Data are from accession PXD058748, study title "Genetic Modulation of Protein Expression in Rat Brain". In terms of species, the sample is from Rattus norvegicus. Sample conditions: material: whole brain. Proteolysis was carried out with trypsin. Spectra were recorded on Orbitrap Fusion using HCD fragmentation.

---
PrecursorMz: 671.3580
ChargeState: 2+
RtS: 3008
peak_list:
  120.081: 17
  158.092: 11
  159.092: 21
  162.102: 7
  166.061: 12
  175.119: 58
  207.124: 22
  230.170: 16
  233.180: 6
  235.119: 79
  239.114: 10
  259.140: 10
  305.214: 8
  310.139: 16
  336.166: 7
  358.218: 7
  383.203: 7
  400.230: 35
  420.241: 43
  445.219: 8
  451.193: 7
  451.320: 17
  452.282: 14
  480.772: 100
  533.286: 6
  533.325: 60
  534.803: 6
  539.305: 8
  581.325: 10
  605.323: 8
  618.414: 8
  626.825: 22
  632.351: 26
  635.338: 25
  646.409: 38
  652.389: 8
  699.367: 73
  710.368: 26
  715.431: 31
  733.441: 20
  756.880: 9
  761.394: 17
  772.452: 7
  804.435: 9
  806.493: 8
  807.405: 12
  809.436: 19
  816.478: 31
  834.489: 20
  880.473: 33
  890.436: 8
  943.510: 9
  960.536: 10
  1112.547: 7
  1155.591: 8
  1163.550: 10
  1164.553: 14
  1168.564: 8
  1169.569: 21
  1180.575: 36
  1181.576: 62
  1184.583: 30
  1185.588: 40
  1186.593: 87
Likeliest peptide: [TMTpro]-FEEVAWTR
Confidence: confident
Molecular formula: C56[13C]7H93N13[15N]2O17 | Calculated monoisotopic mass: 1340.7049 Da | Precursor mass error: -2.6 ppm | Explained intensity: 21% | Protein: Neuroligin-1 (Nlgn1, Q62765) | Position in protein: 590-597 | Species: Rattus norvegicus | Precursor neutral mass: 1340.701 Da | Order taken from the database: W6-T7
Fragment assignments: y1 175.119, y4 533.286, y5 632.351, y6 761.394, y7 890.436, b1 452.282, b2 581.325, b3 710.368, b4 809.436, b5 880.473, y1-NH3 158.092, y2-NH3 259.140, y3-NH3 445.219, immonium F 120.081, immonium W 159.092, cleaved tag 305.214